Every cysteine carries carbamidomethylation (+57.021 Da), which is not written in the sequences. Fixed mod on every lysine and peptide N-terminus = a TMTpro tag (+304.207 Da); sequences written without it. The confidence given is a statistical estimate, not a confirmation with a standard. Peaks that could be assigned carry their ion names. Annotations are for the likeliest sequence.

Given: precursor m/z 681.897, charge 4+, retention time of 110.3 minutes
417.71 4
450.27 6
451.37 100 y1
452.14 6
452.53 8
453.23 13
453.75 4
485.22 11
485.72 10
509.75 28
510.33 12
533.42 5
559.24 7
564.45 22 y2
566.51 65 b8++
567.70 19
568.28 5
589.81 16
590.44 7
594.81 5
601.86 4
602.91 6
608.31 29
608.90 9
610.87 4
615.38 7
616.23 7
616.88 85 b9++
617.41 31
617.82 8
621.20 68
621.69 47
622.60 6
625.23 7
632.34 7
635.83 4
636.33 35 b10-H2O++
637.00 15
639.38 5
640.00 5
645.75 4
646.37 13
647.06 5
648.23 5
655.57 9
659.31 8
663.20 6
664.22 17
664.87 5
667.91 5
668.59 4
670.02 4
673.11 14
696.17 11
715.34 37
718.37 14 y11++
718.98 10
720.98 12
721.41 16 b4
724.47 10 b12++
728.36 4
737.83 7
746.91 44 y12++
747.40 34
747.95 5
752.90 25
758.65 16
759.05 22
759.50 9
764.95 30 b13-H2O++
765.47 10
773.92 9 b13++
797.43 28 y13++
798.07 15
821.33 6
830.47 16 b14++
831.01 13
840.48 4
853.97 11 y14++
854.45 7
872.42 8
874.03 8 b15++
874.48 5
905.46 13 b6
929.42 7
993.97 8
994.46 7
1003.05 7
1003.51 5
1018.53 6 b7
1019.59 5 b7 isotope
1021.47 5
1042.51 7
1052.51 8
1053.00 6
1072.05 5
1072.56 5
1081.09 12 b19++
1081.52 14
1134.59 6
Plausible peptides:
1) MLGDIAILTGGTVISEEVGLK, probability 0.99
PTMs: only the fixed ones; Monoisotopic mass: 2723.5640 Da; Intensity explained: 37%; Bonds covered: 12 of 20; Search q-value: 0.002; Specificity: one end was not made by the enzyme; Order not shown by the fragments: M1-D4, I5-A6, G11-T12, E16-G19

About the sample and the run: Sample organism: Streptomyces formicae. The sample: material: whole-cell biomass; medium: SFM agar; time: 5 days growth. The proteins underwent trypsin digestion. Acquisition details: instrument Orbitrap Eclipse, fragmentation CID. The fragment scans are low resolution (about ±0.5 m/z).